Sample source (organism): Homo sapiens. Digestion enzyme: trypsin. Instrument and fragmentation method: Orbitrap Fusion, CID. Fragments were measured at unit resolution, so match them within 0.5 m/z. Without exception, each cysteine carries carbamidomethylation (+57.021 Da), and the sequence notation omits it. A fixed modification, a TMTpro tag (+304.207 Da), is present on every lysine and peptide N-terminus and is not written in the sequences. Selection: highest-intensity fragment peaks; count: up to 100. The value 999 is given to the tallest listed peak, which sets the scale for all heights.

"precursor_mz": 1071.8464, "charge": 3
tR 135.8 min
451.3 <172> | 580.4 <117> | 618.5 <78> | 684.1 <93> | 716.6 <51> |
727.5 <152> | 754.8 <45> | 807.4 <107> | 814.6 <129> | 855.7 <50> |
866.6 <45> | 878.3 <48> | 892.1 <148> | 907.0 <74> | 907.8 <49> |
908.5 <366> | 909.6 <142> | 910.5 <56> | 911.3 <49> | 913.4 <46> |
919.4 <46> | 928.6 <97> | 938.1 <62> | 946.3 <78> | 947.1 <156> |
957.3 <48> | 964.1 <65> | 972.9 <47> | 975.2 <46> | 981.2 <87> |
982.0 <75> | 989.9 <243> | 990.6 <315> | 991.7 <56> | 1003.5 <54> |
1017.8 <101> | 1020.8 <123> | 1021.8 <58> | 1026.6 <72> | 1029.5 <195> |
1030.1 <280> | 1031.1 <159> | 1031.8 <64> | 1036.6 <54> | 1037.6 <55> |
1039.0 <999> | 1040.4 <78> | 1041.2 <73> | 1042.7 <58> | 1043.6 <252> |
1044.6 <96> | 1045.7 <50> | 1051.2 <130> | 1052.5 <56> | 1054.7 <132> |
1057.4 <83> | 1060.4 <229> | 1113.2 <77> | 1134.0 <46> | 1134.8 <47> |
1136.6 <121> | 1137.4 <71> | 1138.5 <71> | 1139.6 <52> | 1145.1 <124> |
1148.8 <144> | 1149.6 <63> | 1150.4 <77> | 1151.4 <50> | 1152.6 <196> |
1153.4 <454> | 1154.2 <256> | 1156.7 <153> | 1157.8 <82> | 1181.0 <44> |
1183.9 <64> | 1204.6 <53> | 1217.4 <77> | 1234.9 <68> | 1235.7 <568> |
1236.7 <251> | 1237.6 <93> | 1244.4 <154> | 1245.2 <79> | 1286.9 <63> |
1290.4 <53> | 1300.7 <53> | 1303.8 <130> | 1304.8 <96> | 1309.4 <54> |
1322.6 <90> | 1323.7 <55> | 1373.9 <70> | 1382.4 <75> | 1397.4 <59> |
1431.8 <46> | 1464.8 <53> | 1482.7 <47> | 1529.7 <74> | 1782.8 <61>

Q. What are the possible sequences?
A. QQMDTPMVSCGNEQFLDNSFEK
Reliability: 0.99

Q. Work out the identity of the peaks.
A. [(451.3, "y1"), (580.4, "y2"), (716.6, "y9²⁺"), (727.5, "y3"), (807.4, "b4"), (814.6, "y4"), (866.6, "y12²⁺"), (892.1, "b13²⁺"), (908.5, "b5"), (909.6, "b5 isotope"), (928.6, "y5"), (981.2, "y14-H2O²⁺"), (989.9, "y14²⁺"), (1020.8, "b15-H2O²⁺"), (1026.6, "y6-NH3"), (1029.5, "b15²⁺"), (1039.0, "y15²⁺"), (1043.6, "y6"), (1044.6, "y6 isotope"), (1136.6, "b7"), (1137.4, "b7 isotope"), (1153.4, "y17²⁺"), (1156.7, "y7"), (1157.8, "y7 isotope"), (1235.7, "b8"), (1236.7, "b8 isotope"), (1244.4, "b19²⁺"), (1303.8, "y8"), (1304.8, "y8 isotope"), (1322.6, "b9"), (1323.7, "b9 isotope"), (1431.8, "y9"), (1464.8, "b10-H2O"), (1482.7, "b10"), (1782.8, "b13")]

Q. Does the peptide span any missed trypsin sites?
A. Zero.